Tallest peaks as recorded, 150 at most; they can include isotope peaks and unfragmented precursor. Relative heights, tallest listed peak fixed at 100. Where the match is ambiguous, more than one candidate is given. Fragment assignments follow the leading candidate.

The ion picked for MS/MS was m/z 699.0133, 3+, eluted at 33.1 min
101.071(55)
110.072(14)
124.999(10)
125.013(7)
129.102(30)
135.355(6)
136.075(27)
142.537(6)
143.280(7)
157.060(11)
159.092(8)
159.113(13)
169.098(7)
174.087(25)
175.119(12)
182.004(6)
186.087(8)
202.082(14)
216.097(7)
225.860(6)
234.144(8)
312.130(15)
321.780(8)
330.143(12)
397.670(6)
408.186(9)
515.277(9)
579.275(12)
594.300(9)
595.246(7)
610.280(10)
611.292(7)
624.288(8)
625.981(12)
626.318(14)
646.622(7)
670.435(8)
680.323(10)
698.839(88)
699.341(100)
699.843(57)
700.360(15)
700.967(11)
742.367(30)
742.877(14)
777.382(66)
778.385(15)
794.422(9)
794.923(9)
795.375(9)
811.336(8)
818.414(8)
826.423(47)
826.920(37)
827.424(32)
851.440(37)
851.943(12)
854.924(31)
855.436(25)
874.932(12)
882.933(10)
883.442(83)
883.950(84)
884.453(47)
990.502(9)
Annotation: y17++ M+1 (883.950); y17++ (883.442); y7 (777.382); immonium Q (101.071); y17++ M+2 (884.453); y15++ (826.423); y15++ M+1 (826.920); y17-CH4SO++ (851.440); y15++ M+2 (827.424); y16++ (854.924); y1-H2O (129.102); y13++ (742.367); a2 (174.087); b3-H2O (312.130); y7 M+1 (778.385); b2 (202.082); y17-CH4SO++ M+1 (851.943); b3 (330.143); y17-NH3++ (874.932); y5 (579.275); y6 (680.323); y5-CH4SO (515.277); y15-CH4SO++ M+1 (794.923); y15-CH4SO++ (794.422); internal PREPN (594.300); internal QG (186.087); y3-H2O++ (159.092); y2 (234.144); b7-NH3 (595.246); internal SQ (216.097); internal PA (169.098)
Potential peptides:
1) NSQGGPAPREPNLPTPM(+15.99)TSK | fairly high, 90%
Modifications: oxidation on M17; Formula: C87H143N27O31S; Share of listed intensity explained: 58%; Bond coverage: 9 of 19; Protein match: Trinucleotide repeat-containing gene 6B protein (TNRC6B, Q9UPQ9); Location: 913-932; Taxon: Homo sapiens; Precursor neutral mass: 2094.018 Da; Order not shown by the fragments: N1-S2, P6-A7, P8-L13, P16-T18, S19-K20

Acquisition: The sample was taken from Homo sapiens. The sample: strain: HEK293T; medium: DMEM with 10% fetal calf serum and 2 mM glutamine; method: Q Exactive, HCD, label-free. Proteolysis: trypsin. Fragmentation mode: HCD.